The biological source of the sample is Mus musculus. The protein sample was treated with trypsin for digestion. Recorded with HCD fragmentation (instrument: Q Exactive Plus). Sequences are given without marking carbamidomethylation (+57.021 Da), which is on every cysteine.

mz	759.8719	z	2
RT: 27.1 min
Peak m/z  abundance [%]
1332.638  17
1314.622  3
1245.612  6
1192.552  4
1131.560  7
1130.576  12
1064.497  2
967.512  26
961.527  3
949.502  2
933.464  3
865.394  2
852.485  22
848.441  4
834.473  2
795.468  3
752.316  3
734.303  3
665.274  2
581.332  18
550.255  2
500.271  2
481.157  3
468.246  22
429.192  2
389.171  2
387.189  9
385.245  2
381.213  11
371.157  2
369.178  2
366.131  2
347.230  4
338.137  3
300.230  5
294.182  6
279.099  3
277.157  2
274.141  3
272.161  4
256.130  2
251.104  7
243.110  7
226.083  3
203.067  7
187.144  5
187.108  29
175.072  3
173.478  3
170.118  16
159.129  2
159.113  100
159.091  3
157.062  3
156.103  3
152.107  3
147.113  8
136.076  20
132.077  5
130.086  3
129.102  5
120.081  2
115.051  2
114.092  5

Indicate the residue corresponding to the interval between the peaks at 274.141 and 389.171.
Spacing 115.030 -> aspartate (D), residue mass 115.027.

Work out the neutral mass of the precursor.
1517.729 Da [(m/z − 1.00728) × 2].

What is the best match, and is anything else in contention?
SVSDYDGK(hib)LSSFK
Match probability: 90%
Next best: nothing close

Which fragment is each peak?
- y1 +K, 147.113
- y2 +F, 294.182
- y3 +S, 381.213
- y4 +S, 468.246
- y5 +L, 581.332
- y6 +K(hib), 795.468
- y7 +G, 852.485
- y8 +D, 967.512
- y9 +Y, 1130.576
- y10 +D, 1245.612
- y11 +S, 1332.638
- b2 +SV, 187.108
- b3 +S, 274.141
- b4 +D, 389.171
- y1-H2O, 129.102
- y1-NH3, 130.086
- y2-NH3, 277.157
- y7-H2O, 834.473
- y8-H2O, 949.502
- y11-H2O, 1314.622
- b3-H2O, 256.130
- b4-H2O, 371.157
- a2, 159.113
- int. SS-H2O, 157.062
- int. SS, 175.072
- int. SD, 203.067
- int. DY-CO, 251.104
- int. GK(hib), 272.161
- int. DY, 279.099
- int. SDY, 366.131
- int. GK(hib)L, 385.245
- int. DGK(hib), 387.189
- int. SDYD, 481.157
- int. DGK(hib)L, 500.271
- int. YDGK(hib), 550.255
- immonium F, 120.081
- immonium Y, 136.076